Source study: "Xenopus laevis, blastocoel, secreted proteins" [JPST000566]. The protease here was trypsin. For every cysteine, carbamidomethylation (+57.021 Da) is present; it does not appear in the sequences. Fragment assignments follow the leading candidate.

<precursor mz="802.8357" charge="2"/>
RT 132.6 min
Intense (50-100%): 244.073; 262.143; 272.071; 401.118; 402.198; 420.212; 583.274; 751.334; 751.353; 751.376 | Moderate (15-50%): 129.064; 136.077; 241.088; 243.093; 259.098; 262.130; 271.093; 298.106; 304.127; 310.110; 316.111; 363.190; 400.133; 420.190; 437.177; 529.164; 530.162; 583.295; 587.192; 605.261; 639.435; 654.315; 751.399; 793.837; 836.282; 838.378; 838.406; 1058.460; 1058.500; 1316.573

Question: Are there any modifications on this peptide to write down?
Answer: Modifications to report: none.

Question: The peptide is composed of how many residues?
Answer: 14 residues.

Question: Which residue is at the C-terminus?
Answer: Lysine, written K.

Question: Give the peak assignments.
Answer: 262.143 (y2 +DK); 363.190 (y3 +T); 420.212 (y4 +G); 583.274 (y5 +Y); 654.315 (y6 +A); 751.353 (y7 +P); 838.406 (y8 +S); 1058.460 (y10 +GY); 1316.573 (y12 +EE); 402.198 (y4-18); 271.093 (b2-18); 272.071 (b2-17); 400.133 (b3-18); 401.118 (b3-17); 529.164 (b4-18); 530.162 (b4-17); 587.192 (b5-17); 836.282 (b7-18); 793.837 (parent-18^2); 241.088 (EE-18 internal); 259.098 (EE internal); 298.106 (EEG-18 internal); 316.111 (EEG internal); 437.177 (EGYS internal); 605.261 (PAYGTD internal); 136.077 (Y immonium)

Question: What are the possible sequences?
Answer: QCEEGYSPAYGTDK, 99%

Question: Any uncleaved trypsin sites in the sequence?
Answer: No missed sites.

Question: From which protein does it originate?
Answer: Cathepsin B (XELAEV_18030190mg, A0A974CTJ3), residues 222 to 235; number of other genes with the same peptide: 1.

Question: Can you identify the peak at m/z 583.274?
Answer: m/z 583.274: y5, the last 5 residues (YGTDK), charge 1+.

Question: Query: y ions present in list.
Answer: y2, y3, y4, y5, y6, y7, y8, y10 and y12.